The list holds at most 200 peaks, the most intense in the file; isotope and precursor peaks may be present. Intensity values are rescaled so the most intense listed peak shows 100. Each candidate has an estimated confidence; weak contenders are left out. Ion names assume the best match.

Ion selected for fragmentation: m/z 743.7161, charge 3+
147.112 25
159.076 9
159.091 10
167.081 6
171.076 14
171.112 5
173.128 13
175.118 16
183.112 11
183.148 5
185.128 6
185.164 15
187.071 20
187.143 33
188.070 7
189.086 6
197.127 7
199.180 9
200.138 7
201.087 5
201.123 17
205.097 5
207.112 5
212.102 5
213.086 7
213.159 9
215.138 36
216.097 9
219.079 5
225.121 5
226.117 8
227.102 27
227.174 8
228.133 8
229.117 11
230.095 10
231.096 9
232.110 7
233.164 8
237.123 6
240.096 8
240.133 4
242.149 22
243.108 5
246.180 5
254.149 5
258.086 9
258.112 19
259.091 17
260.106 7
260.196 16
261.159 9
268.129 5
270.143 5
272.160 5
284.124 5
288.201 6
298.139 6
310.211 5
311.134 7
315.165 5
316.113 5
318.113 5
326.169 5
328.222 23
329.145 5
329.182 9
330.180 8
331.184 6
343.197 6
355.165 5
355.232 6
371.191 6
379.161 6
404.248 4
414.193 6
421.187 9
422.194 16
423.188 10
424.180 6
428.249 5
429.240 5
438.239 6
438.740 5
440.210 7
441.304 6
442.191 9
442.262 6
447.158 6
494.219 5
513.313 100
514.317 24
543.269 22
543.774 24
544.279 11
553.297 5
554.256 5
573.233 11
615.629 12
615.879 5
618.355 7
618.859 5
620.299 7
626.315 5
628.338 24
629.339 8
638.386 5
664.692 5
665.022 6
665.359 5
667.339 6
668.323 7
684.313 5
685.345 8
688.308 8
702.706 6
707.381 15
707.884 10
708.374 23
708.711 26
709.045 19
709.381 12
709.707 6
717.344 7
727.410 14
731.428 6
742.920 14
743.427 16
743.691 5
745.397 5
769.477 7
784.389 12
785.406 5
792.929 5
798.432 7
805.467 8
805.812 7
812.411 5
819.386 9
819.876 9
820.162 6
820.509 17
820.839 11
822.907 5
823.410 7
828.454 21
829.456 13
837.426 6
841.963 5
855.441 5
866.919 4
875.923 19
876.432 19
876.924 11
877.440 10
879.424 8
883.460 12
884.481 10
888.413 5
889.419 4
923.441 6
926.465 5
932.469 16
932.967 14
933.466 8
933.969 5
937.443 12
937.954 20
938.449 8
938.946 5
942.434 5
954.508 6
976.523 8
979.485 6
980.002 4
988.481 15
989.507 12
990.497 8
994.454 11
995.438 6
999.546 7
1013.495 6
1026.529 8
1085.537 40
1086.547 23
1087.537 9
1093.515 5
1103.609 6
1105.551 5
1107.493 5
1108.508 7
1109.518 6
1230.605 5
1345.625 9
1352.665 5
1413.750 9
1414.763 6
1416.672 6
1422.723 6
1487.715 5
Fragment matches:
m/z 175.12: y1
m/z 288.20: y2
m/z 513.31: y4
m/z 628.34: y5
m/z 727.41: y6
m/z 828.45: y7
m/z 988.48: y8
m/z 1085.54: y9
m/z 543.27: y9^2
m/z 1345.63: y11
m/z 215.14: b2
m/z 328.22: b3
m/z 441.30: b4
m/z 769.48: b7
m/z 197.13: b2-18
m/z 310.21: b3-18
m/z 638.39: b6-18
m/z 187.14: a2
m/z 329.18: int(ITN)
m/z 440.21: int(VDPQ)
m/z 442.26: int(LITN)
m/z 573.23: int(PC(cam)TVD)
m/z 514.32: y4+i
m/z 543.77: y9^2+i
m/z 544.28: y9^2+2i
m/z 629.34: y5+i
m/z 829.46: y7+i
m/z 1086.55: y9+i
Top candidate: TLLITNIDMEPC(cam)TVDPQLR
Match probability: 0.99
Modifications: carbamidomethylation on C12; Formula: C95H161N25O32S2; Theoretical neutral mass: 2228.1181 Da; Mass error: +3.8 ppm; Bonds covered: 13 of 18; Observed mass: 2228.126 Da; Residues the ladder does not order: T1-L2, T5-I7, M9-E10, P16-Q17

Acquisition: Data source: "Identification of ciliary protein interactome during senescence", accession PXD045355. This sample is of Homo sapiens origin. Recorded for this sample: strain: RPTEC/TERT1; material: renal proximal tubular epithelial cells; genotype: APEX2 only; extract: streptavidin enrichment of biotinylated proteins. The enzyme used for digestion was trypsin. The mass spectrometer was Q Exactive.